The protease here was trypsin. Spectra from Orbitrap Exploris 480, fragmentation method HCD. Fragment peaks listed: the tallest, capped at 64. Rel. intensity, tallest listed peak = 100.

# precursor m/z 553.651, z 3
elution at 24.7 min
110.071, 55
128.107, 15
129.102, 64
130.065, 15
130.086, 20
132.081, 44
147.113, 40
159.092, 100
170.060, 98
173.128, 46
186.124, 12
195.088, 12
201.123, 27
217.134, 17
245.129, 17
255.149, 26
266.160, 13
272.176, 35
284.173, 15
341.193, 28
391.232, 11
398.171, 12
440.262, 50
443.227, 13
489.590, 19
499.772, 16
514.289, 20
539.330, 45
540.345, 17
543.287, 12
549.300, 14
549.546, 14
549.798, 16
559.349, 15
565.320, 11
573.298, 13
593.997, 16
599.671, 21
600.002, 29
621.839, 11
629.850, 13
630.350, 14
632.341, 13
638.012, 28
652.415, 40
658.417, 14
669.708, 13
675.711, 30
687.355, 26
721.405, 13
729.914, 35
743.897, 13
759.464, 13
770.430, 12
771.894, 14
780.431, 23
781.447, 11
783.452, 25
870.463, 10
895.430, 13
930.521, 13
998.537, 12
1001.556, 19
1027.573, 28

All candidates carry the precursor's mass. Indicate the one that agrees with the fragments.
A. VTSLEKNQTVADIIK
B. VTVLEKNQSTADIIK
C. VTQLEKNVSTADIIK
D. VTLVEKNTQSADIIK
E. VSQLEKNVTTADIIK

Answer: A

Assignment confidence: 99%
What each peak is:
ion	m/z
y1-H2O	129.10
a2	173.13
y1	147.11
y13++	729.91
b2	201.12
y14++	780.43
y1-NH3	130.09
y9	1001.56
y5	559.35
y6	658.42
y11++ M+1	630.35
y7	759.46
y13-NH3++	721.41
y11++	629.85
Probably co-isolated: WLDQRDKNKPFMLVVGHK, 4+, precursor 553.55. Ions: y2 284.17, y3 341.19, y4 440.26, y5 539.33, y6 652.42, y7 783.45, y8 930.52, y9 1027.57